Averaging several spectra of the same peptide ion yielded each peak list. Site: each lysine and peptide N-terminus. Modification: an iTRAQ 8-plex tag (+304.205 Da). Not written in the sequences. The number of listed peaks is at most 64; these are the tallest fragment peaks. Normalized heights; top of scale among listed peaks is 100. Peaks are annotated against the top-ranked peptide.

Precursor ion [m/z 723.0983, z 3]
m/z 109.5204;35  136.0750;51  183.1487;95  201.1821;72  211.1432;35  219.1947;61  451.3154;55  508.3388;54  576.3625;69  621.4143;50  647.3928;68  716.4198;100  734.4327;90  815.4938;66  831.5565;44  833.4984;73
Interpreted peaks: 183.15 [internal-PI-CO]; 211.14 [internal-PI]; 451.32 [y1]; 508.34 [y2]; 576.36 [b3]; 621.41 [y3]; 647.39 [b4]; 716.42 [b5-H2O]; 734.43 [b5]; 815.49 [b6-H2O]; 831.56 [y5]; 833.50 [b6]
Peptide candidates:
1. SALASVIMGMAPILGK, near certain, 99%
PTMs: only the fixed ones | Theoretical neutral mass: 2166.2730 Da | Cleavages seen: 8 of 15 | From protein: Serine/threonine-protein phosphatase 2A 65 kDa regulatory subunit A alpha isoform (PP2AA1, Q38845) | Position in protein: 337-352 | Protein's organism: Arabidopsis thaliana

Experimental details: The sample originates from Arabidopsis thaliana. Fragmented using HCD.